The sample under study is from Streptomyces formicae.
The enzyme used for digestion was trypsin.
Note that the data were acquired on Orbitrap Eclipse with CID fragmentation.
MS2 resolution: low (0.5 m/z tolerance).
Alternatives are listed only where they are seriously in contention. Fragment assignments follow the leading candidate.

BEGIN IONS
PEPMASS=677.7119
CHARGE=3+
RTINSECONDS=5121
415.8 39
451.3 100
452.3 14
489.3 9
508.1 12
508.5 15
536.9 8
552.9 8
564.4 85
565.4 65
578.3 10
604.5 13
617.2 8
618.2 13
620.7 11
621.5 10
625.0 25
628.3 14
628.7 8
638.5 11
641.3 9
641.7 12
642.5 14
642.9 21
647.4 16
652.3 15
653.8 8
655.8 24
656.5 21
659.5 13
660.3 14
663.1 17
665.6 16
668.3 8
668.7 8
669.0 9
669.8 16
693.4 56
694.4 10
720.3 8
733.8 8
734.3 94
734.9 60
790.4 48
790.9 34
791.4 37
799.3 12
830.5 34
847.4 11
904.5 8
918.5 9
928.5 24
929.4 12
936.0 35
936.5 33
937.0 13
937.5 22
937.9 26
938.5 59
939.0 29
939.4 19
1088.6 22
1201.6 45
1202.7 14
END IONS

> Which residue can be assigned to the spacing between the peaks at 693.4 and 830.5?
The difference is 137.1, which corresponds to histidine (H), residue mass 137.1.

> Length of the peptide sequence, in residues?
11 residues.

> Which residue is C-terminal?
Residue: lysine (K).

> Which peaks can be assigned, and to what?
451.3 y1; 734.3 b9++; 564.4 y2; 693.4 y3; 1201.6 b7; 415.8 y4++; 790.9 b10++; 830.5 y4; 928.5 b5; 1088.6 b6; 669.8 b8++; 1202.7 b7 M+1; 452.3 y1 M+1; 929.4 b5 M+1; 694.4 y3 M+1; 489.3 b2

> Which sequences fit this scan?
* [TMTpro]-IAYFEC[Carbamidomethyl]LHELK[TMTpro], secure

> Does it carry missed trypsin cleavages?
None present.

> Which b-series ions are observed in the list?
b2, b5, b6, b7, b8, b9 and b10.

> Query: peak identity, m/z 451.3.
The ion y1 accounts for m/z 451.3: the last residue (K), charge 1+.

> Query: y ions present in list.
y1, y2, y3 and y4.